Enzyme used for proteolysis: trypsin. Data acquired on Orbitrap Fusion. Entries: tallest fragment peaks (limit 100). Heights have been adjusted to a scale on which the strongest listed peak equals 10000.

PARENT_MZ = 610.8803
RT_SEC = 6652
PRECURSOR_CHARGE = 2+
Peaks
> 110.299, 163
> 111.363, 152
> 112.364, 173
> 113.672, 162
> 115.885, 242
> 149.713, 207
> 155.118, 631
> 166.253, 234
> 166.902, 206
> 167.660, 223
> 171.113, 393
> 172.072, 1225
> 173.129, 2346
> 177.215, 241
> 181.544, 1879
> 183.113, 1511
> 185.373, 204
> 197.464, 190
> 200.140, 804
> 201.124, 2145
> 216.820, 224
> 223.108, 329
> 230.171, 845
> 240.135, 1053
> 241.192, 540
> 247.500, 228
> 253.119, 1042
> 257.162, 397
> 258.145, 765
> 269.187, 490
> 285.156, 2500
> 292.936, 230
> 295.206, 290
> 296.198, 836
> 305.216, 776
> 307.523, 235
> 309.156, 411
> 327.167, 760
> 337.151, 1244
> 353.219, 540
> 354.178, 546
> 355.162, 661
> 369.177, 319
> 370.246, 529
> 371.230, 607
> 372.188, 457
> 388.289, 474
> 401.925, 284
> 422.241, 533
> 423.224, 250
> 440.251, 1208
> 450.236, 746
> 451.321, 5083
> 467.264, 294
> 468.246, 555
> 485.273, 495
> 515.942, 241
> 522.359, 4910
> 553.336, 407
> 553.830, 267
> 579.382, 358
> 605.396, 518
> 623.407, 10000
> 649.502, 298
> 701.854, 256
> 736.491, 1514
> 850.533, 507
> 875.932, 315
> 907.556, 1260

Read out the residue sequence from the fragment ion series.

The precursor is at m/z 610.8803, its charge is 2+, and its neutral mass is 1219.746 Da.

y series | from C-terminus | start H2O + H+ (19.018):
y1 451.321: +432.303 = K(+304.21)
y2 522.359: +71.038 = A
y3 623.407: +101.048 = T
y4 736.491: +113.084 = L/I
y5 850.533: +114.042 = N
y6 907.556: +57.023 = G
Spacing between the final y ion and MH+: 313.20 = an unread stretch

b-ion series, N-terminus onward, starting at 1.007 (a proton):
b2 201.124: +200.117 = a gap that fits L/I + S, or T + V (order open)
b4 371.230: +170.106 = a gap that fits A + V, or G + L/I (order open)
b5 485.273: +114.043 = N

Joining the ladders at b 201.124 and y 907.556: 113.08 = L/I

So far the sequence reads [200.117 Da]LGNLTAK[TMTpro], with masses in place of the unread parts. L stands for leucine or isoleucine, which have the same mass.

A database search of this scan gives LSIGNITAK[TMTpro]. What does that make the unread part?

LS accounts for the 200.117 gap (calc. 200.116).
The peptide's calculated mass is 1219.746 Da.

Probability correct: 0.99
Peaks accounted for: 171.113 IG internal; 172.072 GN internal; 173.129 a2; 183.113 b2-H2O; 201.124 b2; 240.135 SIG-H2O internal; 258.145 SIG internal; 285.156 IGN internal; 296.198 b3-H2O; 305.216 intact tag; 353.219 b4-H2O; 371.230 b4; 372.188 SIGN internal; 451.321 y1; 467.264 b5-H2O; 468.246 b5-NH3; 485.273 b5; 522.359 y2; 605.396 y3-H2O; 623.407 y3; 736.491 y4; 850.533 y5; 907.556 y6